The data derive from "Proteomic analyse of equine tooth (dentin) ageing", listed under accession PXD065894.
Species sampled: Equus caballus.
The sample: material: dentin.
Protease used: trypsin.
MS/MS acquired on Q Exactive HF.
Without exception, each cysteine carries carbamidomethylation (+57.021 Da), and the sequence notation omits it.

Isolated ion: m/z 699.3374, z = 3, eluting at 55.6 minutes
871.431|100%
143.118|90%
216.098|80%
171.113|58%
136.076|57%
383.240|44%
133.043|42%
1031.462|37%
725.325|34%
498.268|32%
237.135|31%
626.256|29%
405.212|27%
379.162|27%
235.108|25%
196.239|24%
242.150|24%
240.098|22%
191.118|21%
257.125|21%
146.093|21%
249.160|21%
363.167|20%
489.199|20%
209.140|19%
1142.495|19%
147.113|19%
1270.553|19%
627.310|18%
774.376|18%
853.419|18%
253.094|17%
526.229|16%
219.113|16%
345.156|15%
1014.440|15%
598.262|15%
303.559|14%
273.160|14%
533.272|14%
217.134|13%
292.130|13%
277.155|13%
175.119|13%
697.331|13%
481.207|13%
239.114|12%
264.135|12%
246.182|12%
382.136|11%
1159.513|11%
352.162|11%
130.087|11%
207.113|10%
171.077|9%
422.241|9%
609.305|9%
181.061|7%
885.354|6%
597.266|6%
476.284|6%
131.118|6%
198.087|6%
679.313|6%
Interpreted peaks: 147.113 = y(1), 246.182 = y(2), 383.240 = y(3), 498.268 = y(4), 627.310 = y(5), 774.376 = y(6), 871.431 = y(7), 1031.462 = y(8), 1159.513 = y(9), 171.113 = b(2), 405.212 = b(4), 533.272 = b(5), 130.087 = y(1)-NH3, 609.305 = y(5)-H2O, 853.419 = y(7)-H2O, 1014.440 = y(8)-NH3, 1142.495 = y(9)-NH3, 1270.553 = y(10)-NH3, 679.313 = b(6)-NH3, 143.118 = a(2), 191.118 = int AF-CO, 198.087 = int SQ-H2O, 207.113 = int FS-CO, 209.140 = int HV-CO, 216.098 = int SQ, 219.113 = int AF, 235.108 = int FS, 237.135 = int HV, 242.150 = int LQ, 249.160 = int YL-CO, 253.094 = int DH, 257.125 = int QQ, 264.135 = int QY-CO, 277.155 = int YL, 292.130 = int QY, 345.156 = int FSQ-H2O, 352.162 = int DHV, 363.167 = int FSQ, 379.162 = int SQY, 382.136 = int EDH, 481.207 = int EDHV, 489.199 = int PFED, 526.229 = int FSQY, 626.256 = int PFEDH, 725.325 = int PFEDHV, 133.043 = immonium C(cam), 136.076 = immonium Y
Shortlist:
  VAFSQYLQQCPFEDHVK	0.99
Formula: C95H138N24O28S | Calculated monoisotopic mass: 2094.9833 Da | Precursor error: +3.4 ppm | Explained intensity: 85% | Protein's organism: Equus caballus | Specificity: one end was not made by the enzyme